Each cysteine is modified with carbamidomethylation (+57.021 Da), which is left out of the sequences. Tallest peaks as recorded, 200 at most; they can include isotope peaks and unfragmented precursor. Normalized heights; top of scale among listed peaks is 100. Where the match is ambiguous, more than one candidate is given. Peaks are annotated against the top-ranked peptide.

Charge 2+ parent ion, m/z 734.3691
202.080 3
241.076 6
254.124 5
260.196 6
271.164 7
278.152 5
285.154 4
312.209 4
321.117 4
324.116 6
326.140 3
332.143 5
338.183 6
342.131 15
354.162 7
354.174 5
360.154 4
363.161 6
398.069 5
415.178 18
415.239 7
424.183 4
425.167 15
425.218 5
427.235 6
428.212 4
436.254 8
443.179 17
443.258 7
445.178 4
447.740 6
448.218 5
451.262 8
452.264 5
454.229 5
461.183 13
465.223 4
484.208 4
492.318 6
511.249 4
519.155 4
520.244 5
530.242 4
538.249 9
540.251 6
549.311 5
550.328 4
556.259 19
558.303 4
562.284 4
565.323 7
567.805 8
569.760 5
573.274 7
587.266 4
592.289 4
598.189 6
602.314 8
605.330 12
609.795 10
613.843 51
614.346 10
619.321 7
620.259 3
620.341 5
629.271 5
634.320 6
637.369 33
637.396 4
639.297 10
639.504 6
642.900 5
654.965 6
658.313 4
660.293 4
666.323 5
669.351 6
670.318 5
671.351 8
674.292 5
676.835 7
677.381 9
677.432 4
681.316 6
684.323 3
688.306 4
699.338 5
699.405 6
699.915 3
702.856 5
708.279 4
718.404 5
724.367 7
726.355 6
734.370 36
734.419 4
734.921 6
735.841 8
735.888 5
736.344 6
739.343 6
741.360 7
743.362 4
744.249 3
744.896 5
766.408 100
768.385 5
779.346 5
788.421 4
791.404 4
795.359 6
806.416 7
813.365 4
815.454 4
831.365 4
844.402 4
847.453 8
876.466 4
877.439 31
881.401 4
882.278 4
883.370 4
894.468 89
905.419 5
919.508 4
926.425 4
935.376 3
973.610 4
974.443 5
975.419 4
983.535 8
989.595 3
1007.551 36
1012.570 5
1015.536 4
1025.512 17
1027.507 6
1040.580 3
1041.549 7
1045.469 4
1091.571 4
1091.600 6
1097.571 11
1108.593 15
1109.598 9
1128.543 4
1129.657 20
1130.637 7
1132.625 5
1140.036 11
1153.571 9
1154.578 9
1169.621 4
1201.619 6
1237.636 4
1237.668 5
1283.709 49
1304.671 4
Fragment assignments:
y2 338.183
y3 451.262
y4 550.328
y5 637.369
y6 766.408
y7 894.468
y7++ 447.740
y8 1007.551
y9 1108.593
y10 1237.636
y10++ 619.321
b4 461.183
b7 831.365
y5-NH3 620.341
y7-H2O 876.466
y7-NH3 877.439
y9-NH3 1091.571
b3-H2O 342.131
b4-H2O 443.179
b5-H2O 556.259
b6-H2O 684.323
b7-H2O 813.365
a3 332.143
parent++ 734.370
y9 13C 1109.598
Best match: ETETLQESVLYR
Confidence: firm, 99%
Formula: C63H102N16O24
Monoisotopic mass: 1466.7253 Da
Precursor error: -1.1 ppm
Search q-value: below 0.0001
Measured neutral mass: 1466.724 Da
Likely interfering peptide: AIGPPLLEAGPHAPK (2+, m/z 734.42): b5 436.254, y4 452.264, y5 549.311, y8 806.416, y13 1283.709

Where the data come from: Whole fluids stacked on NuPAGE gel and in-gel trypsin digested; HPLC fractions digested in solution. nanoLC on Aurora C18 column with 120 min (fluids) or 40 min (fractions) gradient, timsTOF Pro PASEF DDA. Proteolysis was carried out with trypsin. MS used: timsTOF Pro.